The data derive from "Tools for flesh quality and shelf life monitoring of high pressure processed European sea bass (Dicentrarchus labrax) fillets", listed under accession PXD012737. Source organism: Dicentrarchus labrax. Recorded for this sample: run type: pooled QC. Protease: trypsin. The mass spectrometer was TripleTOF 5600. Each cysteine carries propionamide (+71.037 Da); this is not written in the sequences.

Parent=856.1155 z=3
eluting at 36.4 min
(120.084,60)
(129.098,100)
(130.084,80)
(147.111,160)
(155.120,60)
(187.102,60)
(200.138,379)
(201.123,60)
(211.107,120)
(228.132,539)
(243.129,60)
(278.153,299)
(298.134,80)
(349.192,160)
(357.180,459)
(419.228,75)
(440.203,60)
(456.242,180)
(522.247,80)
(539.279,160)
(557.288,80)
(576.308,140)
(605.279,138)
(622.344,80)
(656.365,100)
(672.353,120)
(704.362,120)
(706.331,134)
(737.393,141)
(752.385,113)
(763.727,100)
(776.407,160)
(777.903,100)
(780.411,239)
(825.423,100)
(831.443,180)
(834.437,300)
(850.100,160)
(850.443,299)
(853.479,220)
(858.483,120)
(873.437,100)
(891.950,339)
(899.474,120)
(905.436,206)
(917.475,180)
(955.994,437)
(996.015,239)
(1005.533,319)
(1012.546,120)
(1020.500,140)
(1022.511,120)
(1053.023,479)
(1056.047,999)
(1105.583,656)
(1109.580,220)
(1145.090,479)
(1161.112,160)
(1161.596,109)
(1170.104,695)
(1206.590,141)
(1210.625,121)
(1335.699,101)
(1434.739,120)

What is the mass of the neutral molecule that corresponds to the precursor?
Computed: 2565.325 Da. Method: (m/z − 1.00728) × 3.

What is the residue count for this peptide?
22 amino acid residues.

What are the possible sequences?
NLEVTVKDLQHRLDEAENLAMK (confidence 99%)

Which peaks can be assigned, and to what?
147.111 (y1) | 278.153 (y2) | 349.192 (y3) | 576.308 (y5) | 776.407 (y7) | 905.436 (y8) | 777.903 (y13²⁺) | 834.437 (y14²⁺) | 891.950 (y15²⁺) | 955.994 (y16²⁺) | 1005.533 (y17²⁺) | 1056.047 (y18²⁺) | 1105.583 (y19²⁺) | 737.393 (y19³⁺) | 1170.104 (y20²⁺) | 228.132 (b2) | 357.180 (b3) | 456.242 (b4) | 557.288 (b5) | 656.365 (b6) | 899.474 (b8) | 831.443 (b14²⁺) | 996.015 (b17²⁺) | 1053.023 (b18²⁺) | 1109.580 (b19²⁺) | 1145.090 (b20²⁺) | 1210.625 (b21²⁺) | 130.084 (y1-NH3) | 825.423 (y14-H2O²⁺) | 1161.112 (y20-H2O²⁺) | 1161.596 (y20-NH3²⁺) | 211.107 (b2-NH3) | 539.279 (b5-H2O) | 200.138 (a2) | 850.100 (prec-H2O³⁺) | 850.443 (prec-NH3³⁺) | 201.123 (int VT)